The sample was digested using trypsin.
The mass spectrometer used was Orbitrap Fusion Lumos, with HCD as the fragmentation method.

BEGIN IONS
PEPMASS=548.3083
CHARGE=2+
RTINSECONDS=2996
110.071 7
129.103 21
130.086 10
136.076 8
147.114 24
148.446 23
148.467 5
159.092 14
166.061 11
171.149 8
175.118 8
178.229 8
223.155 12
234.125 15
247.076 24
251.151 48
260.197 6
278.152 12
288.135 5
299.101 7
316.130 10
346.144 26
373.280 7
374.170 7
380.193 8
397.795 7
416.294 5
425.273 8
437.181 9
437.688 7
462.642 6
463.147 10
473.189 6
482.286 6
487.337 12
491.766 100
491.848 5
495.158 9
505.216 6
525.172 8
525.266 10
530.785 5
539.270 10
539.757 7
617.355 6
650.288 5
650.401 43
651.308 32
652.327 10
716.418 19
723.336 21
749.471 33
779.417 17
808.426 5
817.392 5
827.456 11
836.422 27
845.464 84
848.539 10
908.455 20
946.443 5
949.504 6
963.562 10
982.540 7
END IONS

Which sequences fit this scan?
LHEVEDLIK (confident, 99%)

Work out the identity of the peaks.
491.77 = y8++ | 845.46 = y7 | 251.15 = b2 | 836.42 = b7 | 147.11 = y1 | 129.10 = y1-H2O | 723.34 = b6 | 716.42 = y6 | 223.16 = a2 | 827.46 = y7-H2O | 130.09 = y1-NH3 | 380.19 = b3 | 110.07 = immonium H | 982.54 = y8 | 373.28 = y3 | 949.50 = b8 | 617.36 = y5 | 473.19 = internal EVED | 260.20 = y2 | 808.43 = a7

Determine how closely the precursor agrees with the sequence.
m/z calculated: 548.3059. Resulting error: +4.4 ppm.

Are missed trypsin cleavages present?
No missed sites.

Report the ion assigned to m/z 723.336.
At m/z 723.336: b6, corresponding to the first 6 residues (LHEVED), charge 1+.